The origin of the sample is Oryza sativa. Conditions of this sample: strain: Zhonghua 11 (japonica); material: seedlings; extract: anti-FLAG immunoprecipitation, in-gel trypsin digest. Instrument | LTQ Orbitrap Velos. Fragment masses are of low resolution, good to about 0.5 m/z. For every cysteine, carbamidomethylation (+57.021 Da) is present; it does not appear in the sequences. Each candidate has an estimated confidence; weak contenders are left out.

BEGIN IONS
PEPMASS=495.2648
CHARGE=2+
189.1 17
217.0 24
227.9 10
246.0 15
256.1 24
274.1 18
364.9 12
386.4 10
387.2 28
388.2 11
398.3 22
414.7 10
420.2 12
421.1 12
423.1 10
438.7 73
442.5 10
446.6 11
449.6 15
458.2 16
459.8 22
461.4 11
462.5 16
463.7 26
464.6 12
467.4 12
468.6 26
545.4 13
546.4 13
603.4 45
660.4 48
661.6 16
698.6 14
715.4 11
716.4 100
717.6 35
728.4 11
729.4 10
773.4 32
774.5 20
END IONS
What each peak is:
y1 or a2: 189.1
b2: 217.0
a3: 246.0
b3-H2O: 256.1
b3: 274.1
y7++: 387.2
y3-H2O: 398.3
y6: 716.4
y6 isotope: 717.6
y7: 773.4
y7 isotope: 774.5
Best hit: ESGATKGK[Acetyl]K[Acetyl] (80%); alternatively ESGATK[Acetyl]GK[Acetyl]K (10%)
These differ only in where the modification sits.
Precursor neutral mass: 988.515 Da